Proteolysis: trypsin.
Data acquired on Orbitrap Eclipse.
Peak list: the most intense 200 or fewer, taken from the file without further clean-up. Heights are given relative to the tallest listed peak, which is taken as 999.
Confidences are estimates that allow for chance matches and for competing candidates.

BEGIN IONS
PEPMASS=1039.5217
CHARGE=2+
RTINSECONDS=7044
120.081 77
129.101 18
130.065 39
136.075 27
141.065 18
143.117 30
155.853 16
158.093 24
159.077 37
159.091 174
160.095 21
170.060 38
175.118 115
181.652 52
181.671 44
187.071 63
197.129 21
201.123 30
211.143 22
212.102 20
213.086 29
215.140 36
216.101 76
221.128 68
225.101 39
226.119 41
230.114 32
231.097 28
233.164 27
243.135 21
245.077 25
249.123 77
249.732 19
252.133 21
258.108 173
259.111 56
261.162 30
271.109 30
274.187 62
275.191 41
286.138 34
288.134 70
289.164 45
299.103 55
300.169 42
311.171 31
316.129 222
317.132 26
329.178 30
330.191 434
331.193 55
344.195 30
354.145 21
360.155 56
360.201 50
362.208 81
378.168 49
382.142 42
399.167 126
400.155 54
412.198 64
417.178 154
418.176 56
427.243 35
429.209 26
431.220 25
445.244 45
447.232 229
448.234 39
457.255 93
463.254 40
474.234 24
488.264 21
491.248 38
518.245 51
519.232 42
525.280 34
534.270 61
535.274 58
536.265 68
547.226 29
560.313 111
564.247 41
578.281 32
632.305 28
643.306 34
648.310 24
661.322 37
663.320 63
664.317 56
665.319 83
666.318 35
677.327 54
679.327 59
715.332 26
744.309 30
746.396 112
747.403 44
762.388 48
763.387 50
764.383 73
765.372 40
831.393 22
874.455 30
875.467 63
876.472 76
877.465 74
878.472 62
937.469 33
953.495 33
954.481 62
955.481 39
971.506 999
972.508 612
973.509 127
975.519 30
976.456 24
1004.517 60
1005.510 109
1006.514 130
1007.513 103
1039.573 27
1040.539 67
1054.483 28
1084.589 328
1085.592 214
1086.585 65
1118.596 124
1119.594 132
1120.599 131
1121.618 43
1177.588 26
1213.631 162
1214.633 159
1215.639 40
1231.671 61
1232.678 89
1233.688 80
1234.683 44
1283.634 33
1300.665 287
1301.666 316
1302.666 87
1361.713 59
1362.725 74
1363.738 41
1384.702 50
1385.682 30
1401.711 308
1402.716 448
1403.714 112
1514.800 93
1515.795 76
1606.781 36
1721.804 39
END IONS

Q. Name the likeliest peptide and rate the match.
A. WETFLTSELPQWLSANR
Confidence: confident
Not ruled out: -

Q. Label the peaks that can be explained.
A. 971.51 y8; 972.51 y8 13C; 1402.72 y12 13C; 1084.59 y9; 1301.67 y11 13C; 1401.71 y12; 1300.67 y11; 447.23 y4; 316.13 b2; 1085.59 y9 13C; 159.09 imm. W; 1213.63 y10; 1214.63 y10 13C; 417.18 b3; 973.51 y8 13C2; 399.17 b3-H2O; 175.12 y1; 1403.71 y12 13C2; 746.40 y6; 560.31 y5; 1514.80 y13; 1302.67 y11 13C2; 362.21 internal TFL; 249.12 internal TF; 120.08 imm. F; 1515.80 y13 13C; 288.13 a2; 221.13 internal TF-CO; 412.20 internal PQW; 954.48 y8-NH3; 360.16 internal ETF-H2O; 677.33 b5; 1384.70 y12-NH3; 360.20 y3; 378.17 internal ETF; 289.16 y2; 747.40 y6 13C; 300.17 internal WL; 226.12 internal PQ; 564.25 b4; 463.25 internal TFLT; 1215.64 y10 13C2; 448.23 y4 13C; 955.48 y8-NH3 13C; 491.25 internal ETFL; 159.08 internal SA; 215.14 internal LT; 525.28 internal LPQW; 937.47 y16-H2O^2; 1283.63 y11-NH3; 953.50 y8-H2O; 874.46 y7; 261.16 internal FL; 344.20 internal TFL-H2O; 201.12 internal LS; 213.09 internal ET-H2O; 231.10 internal ET; 233.16 internal FL-CO; 317.13 b2 13C; 158.09 y1-NH3; 211.14 internal LP; 197.13 internal LT-H2O; 243.14 internal EL; 160.10 imm. W 13C; 141.07 internal SA-H2O

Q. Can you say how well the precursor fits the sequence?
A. +0.9 ppm, based on a calculated m/z of 1039.5207.

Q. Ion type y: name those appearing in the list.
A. y1, y2, y3, y4, y5, y6, y7, y8, y9, y10, y11, y12 and y13.

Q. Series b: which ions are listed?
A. b2, b3, b4 and b5.